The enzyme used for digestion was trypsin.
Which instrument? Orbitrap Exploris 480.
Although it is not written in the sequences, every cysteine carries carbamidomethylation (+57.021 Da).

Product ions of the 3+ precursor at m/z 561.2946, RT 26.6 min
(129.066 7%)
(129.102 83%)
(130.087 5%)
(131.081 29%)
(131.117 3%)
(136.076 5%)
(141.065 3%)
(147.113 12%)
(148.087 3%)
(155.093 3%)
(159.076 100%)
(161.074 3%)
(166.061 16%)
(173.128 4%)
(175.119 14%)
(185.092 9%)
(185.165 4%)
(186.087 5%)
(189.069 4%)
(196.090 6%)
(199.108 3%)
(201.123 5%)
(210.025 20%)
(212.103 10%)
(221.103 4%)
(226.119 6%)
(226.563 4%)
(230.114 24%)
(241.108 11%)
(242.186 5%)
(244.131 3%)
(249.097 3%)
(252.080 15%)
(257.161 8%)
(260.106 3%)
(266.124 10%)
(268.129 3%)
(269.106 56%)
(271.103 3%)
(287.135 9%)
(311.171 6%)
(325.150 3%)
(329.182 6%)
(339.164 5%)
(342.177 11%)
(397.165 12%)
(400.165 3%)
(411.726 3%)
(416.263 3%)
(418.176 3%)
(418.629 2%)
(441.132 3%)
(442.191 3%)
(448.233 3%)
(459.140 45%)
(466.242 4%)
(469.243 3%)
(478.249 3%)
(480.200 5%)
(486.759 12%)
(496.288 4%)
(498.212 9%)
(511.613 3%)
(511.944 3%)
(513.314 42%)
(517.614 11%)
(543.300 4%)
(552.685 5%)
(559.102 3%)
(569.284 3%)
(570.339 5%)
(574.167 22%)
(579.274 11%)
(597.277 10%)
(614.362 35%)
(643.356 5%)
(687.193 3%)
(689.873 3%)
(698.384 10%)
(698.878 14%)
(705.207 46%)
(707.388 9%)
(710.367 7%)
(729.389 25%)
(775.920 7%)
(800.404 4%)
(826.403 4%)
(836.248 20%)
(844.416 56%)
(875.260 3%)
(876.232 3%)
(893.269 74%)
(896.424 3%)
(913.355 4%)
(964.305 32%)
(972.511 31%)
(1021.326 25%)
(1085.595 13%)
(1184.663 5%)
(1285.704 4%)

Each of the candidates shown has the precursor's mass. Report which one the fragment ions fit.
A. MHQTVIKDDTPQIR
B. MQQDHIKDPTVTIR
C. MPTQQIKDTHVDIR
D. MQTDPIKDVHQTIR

A, sequence MHQTVIKDDTPQIR. b and y ions matched in the spectrum: 21 for A, 3 for B, 2 for C and 3 for D.

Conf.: high, 99%
Marked peaks: 175.119 (y(1)); 257.161 (y(4)(2+)); 269.106 (b(2)); 311.171 (int(QTV-H2O)); 329.182 (int(QTV)); 397.165 (b(3)); 416.263 (y(3)); 442.191 (int(DTPQ)); 466.242 (int(HQTV)); 478.249 (y(8)-NH3(2+)); 480.200 (b(4)-H2O); 486.759 (y(8)(2+)); 496.288 (y(4)-NH3); 498.212 (b(4)); 513.314 (y(4)); 517.614 (y(13)(3+)); 543.300 (y(9)(2+)); 569.284 (a(5)); 579.274 (b(5)-H2O); 597.277 (b(5)); 614.362 (y(5)); 643.356 (y(11)(2+)); 698.384 (y(12)-H2O(2+)); 698.878 (y(12)-NH3(2+)); 707.388 (y(12)(2+)); 710.367 (b(6)); 729.389 (y(6)); 775.920 (y(13)(2+)); 826.403 (y(7)-H2O); 844.416 (y(7)); 972.511 (y(8)); 1085.595 (y(9)); 1184.663 (y(10)); 1285.704 (y(11))